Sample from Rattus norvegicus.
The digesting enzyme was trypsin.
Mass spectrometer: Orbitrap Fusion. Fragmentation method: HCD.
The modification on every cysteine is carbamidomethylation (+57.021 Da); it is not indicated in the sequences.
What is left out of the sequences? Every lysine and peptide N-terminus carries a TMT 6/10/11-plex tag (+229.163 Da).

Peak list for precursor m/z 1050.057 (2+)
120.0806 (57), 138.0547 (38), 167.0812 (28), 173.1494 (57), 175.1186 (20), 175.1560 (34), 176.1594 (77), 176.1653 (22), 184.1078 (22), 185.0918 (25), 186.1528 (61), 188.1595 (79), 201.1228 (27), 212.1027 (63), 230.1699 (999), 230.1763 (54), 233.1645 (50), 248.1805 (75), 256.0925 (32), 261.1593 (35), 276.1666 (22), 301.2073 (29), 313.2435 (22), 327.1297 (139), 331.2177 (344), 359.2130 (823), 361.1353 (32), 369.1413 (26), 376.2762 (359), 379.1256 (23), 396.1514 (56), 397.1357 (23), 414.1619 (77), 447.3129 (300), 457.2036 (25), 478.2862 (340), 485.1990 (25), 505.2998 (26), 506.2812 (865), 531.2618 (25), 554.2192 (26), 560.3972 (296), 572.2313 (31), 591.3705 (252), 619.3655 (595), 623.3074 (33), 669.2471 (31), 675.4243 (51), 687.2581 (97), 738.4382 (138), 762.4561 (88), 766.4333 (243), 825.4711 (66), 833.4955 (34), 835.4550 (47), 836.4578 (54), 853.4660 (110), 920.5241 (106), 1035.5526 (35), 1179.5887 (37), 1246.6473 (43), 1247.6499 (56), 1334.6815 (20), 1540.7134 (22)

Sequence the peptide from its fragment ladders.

In neutral form, the 2+ precursor at m/z 1050.057 has a mass of 2098.099 Da.

Beginning at water plus a proton (19.018), read the y ions from the C-terminus:
y1 376.2762: +357.2584 = K(+229.16)
y2 447.3129: +71.0367 = A
y3 560.3972: +113.0843 = L/I
y4 675.4243: +115.0271 = D
y5 762.4561: +87.0318 = S
y6 833.4955: +71.0394 = A
y7 920.5241: +87.0286 = S
y8 1035.5526: +115.0285 = D
y10 1246.6473: +211.0947 = possibly N + P
Difference between MH+ and the last y ion: 852.46 = an unresolved gap

The b series goes from the N-terminus, and its starting value is a proton (1.007):
b1 359.2130: +358.2057 = E with the terminal +229.16
b2 506.2812: +147.0682 = F
b3 619.3655: +113.0843 = L/I
b4 766.4333: +147.0678 = F
b5 853.4660: +87.0327 = S
b ion 1179.5887: +326.1227 = perhaps Y + Y

Combined: EFLFS[211.0947 Da]DSASDLAK. These steps give only the mass of each gap. Any L could be I.

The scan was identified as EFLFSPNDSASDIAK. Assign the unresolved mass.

Gap 211.0947 -> PN (211.096)
The whole peptide comes to 2098.099 Da, against 2098.099 measured.

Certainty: almost certain
Assigned peaks: 230.1699 (cleaved tag), 506.2812 (b2), 359.2130 (b1), 619.3655 (b3), 376.2762 (y1), 331.2177 (a1), 478.2862 (a2), 447.3129 (y2), 560.3972 (y3), 591.3705 (a3), 766.4333 (b4), 327.1297 (internal PND), 738.4382 (a4), 853.4660 (b5), 920.5241 (y7), 762.4561 (y5), 414.1619 (internal SPND), 825.4711 (a5), 212.1027 (internal PN), 120.0806 (Imm-F), 1247.6499 (y10 iso1), 675.4243 (y4), 233.1645 (internal FL-CO), 835.4550 (b5-H2O), 1246.6473 (y10), 1179.5887 (b8), 1035.5526 (y8), 261.1593 (internal FL), 833.4955 (y6), 361.1353 (internal DSAS), 572.2313 (internal PNDSAS), 167.0812 (internal SP-H2O), 485.1990 (internal PNDSA), 185.0918 (internal SP), 184.1078 (internal PN-CO)